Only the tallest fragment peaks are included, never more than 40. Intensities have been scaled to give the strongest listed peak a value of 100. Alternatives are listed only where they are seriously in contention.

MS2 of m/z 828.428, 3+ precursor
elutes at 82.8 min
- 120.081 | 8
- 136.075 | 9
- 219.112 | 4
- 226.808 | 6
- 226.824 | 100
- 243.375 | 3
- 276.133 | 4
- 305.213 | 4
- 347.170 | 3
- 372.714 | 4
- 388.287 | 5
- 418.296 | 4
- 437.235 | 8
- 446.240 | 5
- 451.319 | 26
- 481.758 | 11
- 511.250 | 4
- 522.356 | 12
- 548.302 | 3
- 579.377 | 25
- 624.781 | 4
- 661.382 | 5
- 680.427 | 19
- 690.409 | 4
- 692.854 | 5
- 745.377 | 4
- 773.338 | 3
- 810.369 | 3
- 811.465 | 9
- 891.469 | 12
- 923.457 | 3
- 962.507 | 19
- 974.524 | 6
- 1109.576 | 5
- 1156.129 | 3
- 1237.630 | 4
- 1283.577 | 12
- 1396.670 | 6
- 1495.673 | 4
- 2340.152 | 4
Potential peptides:
1. GPDGALGGANLGTSDLLYMTGAK[TMTpro] (0.99)
Mods: a TMTpro tag on K23
Formula: C101[13C]7H176N26[15N]2O36S
Calculated mass: 2482.2698 Da
From protein: Porin (Bd0459, Q6MQK7)
Species: Bdellovibrio bacteriovorus
Order not fixed by the main ion series: G1-L6, G7-N10, G12-D15
Ions assigned:
451.319 y1
579.377 y3
680.427 y4
1283.577 b15
522.356 y2
136.075 imm(Y)
811.465 y5
1396.670 b16
974.524 y6
305.213 cleaved tag
511.250 b6
810.369 b10
923.457 b11

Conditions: Cleavage enzyme: trypsin. MS used: Orbitrap Fusion Lumos.